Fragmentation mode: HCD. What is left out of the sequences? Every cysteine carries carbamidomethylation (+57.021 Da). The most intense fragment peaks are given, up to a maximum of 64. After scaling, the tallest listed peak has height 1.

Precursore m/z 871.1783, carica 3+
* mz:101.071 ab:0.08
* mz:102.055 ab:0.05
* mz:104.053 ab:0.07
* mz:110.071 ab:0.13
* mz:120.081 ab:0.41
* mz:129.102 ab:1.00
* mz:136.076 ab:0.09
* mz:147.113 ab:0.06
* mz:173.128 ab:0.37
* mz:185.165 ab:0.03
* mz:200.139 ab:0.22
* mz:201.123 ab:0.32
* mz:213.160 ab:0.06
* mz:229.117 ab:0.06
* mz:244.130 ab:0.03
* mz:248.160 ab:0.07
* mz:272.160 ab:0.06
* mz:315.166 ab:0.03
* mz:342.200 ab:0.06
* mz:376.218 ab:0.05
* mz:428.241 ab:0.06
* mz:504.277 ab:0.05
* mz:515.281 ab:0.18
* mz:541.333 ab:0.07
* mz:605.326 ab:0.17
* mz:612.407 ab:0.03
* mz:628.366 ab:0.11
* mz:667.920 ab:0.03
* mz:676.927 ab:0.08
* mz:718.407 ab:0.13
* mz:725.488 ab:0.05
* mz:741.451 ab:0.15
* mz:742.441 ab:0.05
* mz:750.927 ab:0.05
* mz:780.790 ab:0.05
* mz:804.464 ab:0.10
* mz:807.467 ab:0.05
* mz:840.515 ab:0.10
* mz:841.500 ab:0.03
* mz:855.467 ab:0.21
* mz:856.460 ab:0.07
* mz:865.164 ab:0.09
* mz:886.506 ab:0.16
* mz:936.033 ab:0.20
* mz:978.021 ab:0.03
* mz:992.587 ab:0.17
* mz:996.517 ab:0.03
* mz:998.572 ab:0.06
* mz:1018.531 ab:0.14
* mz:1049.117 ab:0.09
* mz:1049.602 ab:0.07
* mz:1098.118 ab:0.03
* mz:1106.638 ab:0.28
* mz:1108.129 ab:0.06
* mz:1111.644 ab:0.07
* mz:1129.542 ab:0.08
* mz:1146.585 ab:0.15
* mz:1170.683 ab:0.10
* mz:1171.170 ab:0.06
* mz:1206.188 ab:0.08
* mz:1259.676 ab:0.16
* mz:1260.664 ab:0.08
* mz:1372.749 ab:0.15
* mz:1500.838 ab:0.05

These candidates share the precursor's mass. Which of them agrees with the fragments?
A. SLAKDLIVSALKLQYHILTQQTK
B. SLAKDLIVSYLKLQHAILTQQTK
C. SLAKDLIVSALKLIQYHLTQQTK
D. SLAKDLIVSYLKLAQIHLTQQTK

C: SLAKDLIVSALKLIQYHLTQQTK.

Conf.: 0.99
Fragment matches: Q immonium at 101.07 | H immonium at 110.07 | y1-H2O at 129.10 | Y immonium at 136.08 | y1 at 147.11 | a2 at 173.13 | IV-CO internal at 185.17 | AK internal at 200.14 | b2 at 201.12 | IV internal at 213.16 | DL internal at 229.12 | y4-NH3++ at 244.13 | y2 at 248.16 | b3 at 272.16 | AKD internal at 315.17 | DLI internal at 342.20 | y3 at 376.22 | y7++ at 428.24 | y4 at 504.28 | b5 at 515.28 | y5 at 605.33 | b6 at 628.37 | b13-H2O++ at 667.92 | b13++ at 676.93 | y6 at 718.41 | b7 at 741.45 | y12++ at 750.93 | y20+++ at 780.79 | y13++ at 807.47 | b8 at 840.52 | y7 at 855.47 | p-H2O+++ at 865.16 | y15++ at 886.51 | y16++ at 936.03 | y17++ at 992.59 | y8 at 1018.53 | y18++ at 1049.12 | y19-NH3++ at 1098.12 | y19++ at 1106.64 | y9 at 1146.59 | y20++ at 1170.68 | y21++ at 1206.19 | y10 at 1259.68 | y11 at 1372.75 | y12 at 1500.84